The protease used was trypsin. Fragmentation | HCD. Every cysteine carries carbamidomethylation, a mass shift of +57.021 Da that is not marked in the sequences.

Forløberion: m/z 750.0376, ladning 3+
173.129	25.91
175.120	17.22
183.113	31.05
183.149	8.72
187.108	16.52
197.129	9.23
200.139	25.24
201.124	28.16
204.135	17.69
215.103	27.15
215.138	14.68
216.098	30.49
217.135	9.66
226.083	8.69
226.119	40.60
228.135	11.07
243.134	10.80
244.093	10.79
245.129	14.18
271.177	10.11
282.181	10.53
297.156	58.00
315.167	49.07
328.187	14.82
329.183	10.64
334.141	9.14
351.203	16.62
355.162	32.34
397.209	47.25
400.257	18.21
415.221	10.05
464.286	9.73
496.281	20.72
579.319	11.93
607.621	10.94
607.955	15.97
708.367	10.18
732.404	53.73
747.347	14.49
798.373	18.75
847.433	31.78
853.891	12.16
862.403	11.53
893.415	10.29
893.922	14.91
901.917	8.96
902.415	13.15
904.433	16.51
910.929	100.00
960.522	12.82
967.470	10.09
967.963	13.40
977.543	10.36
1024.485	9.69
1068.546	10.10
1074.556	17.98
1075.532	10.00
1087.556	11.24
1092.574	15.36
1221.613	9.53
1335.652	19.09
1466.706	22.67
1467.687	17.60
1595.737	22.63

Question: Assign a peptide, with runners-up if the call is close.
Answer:
  VTNLPQEMNEDELRDLFGK (secure, 99%)

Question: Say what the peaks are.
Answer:
910.929	y15 2+
297.156	b3-H2O
315.167	b3
226.119	internal PQ
355.162	internal PQE
183.113	b2-H2O
216.098	internal TN
201.124	b2
173.129	a2
200.139	internal NL-CO
1466.706	y12
1595.737	y13
1335.652	y11
798.373	y13 2+
1074.556	y9-H2O
204.135	y2
351.203	y3
187.108	y2-NH3
1092.574	y9
215.138	internal EL-CO
902.415	y15-NH3 2+
960.522	y8-NH3
853.891	y14-NH3 2+
579.319	y5
862.403	y14 2+
228.135	internal NL
243.134	internal EL
244.093	internal NE
329.183	internal TNL
977.543	y8
967.470	y16 2+
464.286	y4
1024.485	y17 2+
1221.613	y10
901.917	y15-H2O 2+
226.083	internal NE-H2O

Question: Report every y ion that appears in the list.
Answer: y2, y3, y4, y5, y8, y9, y10, y11, y12, y13, y14, y15, y16 and y17.

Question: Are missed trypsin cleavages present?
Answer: Uncut after R14; total 1.